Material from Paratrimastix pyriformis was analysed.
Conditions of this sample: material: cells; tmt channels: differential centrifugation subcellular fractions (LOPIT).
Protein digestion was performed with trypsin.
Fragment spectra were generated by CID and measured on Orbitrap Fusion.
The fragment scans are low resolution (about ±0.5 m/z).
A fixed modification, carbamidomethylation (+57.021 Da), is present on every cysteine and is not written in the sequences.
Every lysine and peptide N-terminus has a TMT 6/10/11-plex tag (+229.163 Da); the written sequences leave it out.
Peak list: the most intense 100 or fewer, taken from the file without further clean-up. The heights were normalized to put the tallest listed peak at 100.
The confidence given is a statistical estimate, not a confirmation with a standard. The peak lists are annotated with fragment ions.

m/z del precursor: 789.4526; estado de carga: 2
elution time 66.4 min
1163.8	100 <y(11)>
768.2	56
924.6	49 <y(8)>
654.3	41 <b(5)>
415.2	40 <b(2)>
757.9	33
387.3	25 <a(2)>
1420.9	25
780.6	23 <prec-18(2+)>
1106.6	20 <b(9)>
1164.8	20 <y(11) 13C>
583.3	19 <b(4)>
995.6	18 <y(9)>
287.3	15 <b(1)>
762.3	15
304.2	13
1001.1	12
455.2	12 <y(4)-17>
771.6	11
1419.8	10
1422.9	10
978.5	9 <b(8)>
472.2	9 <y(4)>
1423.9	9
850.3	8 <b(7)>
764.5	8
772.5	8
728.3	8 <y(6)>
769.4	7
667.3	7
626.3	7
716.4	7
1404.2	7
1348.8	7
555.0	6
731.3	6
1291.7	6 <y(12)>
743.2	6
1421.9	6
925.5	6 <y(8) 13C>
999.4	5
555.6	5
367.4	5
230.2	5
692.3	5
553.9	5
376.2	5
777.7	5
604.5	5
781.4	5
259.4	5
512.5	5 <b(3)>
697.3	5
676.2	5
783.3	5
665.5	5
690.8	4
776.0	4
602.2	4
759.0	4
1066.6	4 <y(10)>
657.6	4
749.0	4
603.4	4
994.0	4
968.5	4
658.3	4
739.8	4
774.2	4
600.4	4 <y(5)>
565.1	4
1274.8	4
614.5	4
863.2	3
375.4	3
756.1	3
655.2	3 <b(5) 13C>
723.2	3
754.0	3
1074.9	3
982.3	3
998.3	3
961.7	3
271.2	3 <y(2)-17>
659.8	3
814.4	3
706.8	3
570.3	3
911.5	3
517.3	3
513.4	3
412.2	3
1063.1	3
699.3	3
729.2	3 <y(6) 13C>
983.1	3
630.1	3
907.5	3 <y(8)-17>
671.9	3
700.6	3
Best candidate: GQPAAPVQQPSLR (confident)
Mods: only the fixed ones
Share of listed intensity explained: 49%
Cleavages seen: 8 of 12
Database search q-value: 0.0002
Observed mass: 1576.891 Da
Residues whose order the peaks leave open: P6-V7, P10-R13